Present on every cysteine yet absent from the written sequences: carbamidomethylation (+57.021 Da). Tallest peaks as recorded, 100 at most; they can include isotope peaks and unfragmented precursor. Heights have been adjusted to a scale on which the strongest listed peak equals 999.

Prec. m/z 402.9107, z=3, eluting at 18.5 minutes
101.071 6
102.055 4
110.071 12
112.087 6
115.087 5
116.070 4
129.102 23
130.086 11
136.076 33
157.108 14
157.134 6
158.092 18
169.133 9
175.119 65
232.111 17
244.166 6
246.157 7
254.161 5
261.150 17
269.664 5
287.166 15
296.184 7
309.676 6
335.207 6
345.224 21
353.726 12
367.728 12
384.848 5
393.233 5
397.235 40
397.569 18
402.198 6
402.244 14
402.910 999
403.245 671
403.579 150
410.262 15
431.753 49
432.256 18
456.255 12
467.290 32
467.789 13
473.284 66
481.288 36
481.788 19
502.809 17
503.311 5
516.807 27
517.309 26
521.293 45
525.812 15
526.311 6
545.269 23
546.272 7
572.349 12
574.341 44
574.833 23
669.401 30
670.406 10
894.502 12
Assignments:
y1 +R: 175.119
y2 +A: 246.157
y3 +V: 345.224
y4 +Q: 473.284
y5 +V: 572.349
y6 +P: 669.401
y6²⁺: 335.207
y9²⁺ +RPQ: 525.812
b2²⁺ +RR: 157.108
b3 +P: 410.262
b4²⁺ +Q: 269.664
b6²⁺ +PV: 367.728
b7²⁺ +Q: 431.753
b8²⁺ +V: 481.288
b9²⁺ +A: 516.807
y1-NH3: 158.092
y4-NH3: 456.255
b2-NH3: 296.184
b3-NH3: 393.233
b4-NH3: 521.293
b4-NH3²⁺: 261.150
b5-NH3²⁺: 309.676
p-NH3³⁺: 397.235
p³⁺: 402.910
RP internal: 254.161
imm(Q): 101.071
imm(R-NH3): 112.087
p-NH3³⁺ 13C: 397.569
p³⁺ 13C: 403.245
p³⁺ 13C2: 403.579
b7²⁺ 13C: 432.256
b8²⁺ 13C: 481.788
b9²⁺ 13C: 517.309
y9²⁺ 13C: 526.311
y6 13C: 670.406
ID: RRPQPVQVAR
Certainty: 0.99
Monoisotopic mass: 1205.7105 Da
Intensity explained: 87%
Bond coverage: 9 of 9
Protein: Rhoptry kinase family protein ROP11 (Incomplete catalytic triad) (BN1205_068600, B9Q8A9)
Location: 108-117
Species: Toxoplasma gondii
Observed mass: 1205.710 Da

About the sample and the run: The biological source of the sample is Toxoplasma gondii RH. Conditions of this sample: strain: RH Δku80 TATi; material: tachyzoites; treatment: biotin; dose: 150 µM; time: 24 h; medium: ED1 medium in human foreskin fibroblasts; extract: streptavidin pulldown. Enzyme used for proteolysis: trypsin. For these measurements the instrument was Q Exactive.